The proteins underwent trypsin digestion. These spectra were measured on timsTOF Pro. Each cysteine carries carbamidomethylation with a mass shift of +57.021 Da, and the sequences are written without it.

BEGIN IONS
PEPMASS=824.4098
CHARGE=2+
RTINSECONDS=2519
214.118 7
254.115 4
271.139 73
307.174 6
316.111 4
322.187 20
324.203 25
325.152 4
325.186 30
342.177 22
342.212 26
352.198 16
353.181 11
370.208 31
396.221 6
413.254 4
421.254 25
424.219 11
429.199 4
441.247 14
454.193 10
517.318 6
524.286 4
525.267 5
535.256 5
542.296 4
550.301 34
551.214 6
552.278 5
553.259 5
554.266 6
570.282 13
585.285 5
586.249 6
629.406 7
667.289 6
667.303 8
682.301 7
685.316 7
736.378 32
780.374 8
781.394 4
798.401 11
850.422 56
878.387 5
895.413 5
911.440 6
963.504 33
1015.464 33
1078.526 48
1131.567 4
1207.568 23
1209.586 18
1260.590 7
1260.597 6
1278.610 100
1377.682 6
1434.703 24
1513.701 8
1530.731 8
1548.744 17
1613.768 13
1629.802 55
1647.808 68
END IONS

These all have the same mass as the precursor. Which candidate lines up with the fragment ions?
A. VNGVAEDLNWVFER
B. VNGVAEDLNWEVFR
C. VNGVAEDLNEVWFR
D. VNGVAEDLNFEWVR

VNGVAEDLNWEVFR, option B. b and y ions matched in the spectrum: 17 for A, 19 for B, 17 for C and 16 for D.

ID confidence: near certain
Peak identities: 322.187 -> y2 | 421.254 -> y3 | 550.301 -> y4 | 736.378 -> y5 | 850.422 -> y6 | 963.504 -> y7 | 1078.526 -> y8 | 1207.568 -> y9 | 1278.610 -> y10 | 1377.682 -> y11 | 1434.703 -> y12 | 1548.744 -> y13 | 214.118 -> b2 | 271.139 -> b3 | 370.208 -> b4 | 441.247 -> b5 | 570.282 -> b6 | 685.316 -> b7 | 798.401 -> b8 | 1260.597 -> y10-H2O | 1530.731 -> y13-H2O | 254.115 -> b3-NH3 | 352.198 -> b4-H2O | 353.181 -> b4-NH3 | 424.219 -> b5-NH3 | 552.278 -> b6-H2O | 553.259 -> b6-NH3 | 667.303 -> b7-H2O | 895.413 -> b9-NH3 | 342.212 -> a4 | 413.254 -> a5 | 542.296 -> a6 | 1647.808 -> parent | 316.111 -> int AED | 342.177 -> int NGVA | 429.199 -> int AEDL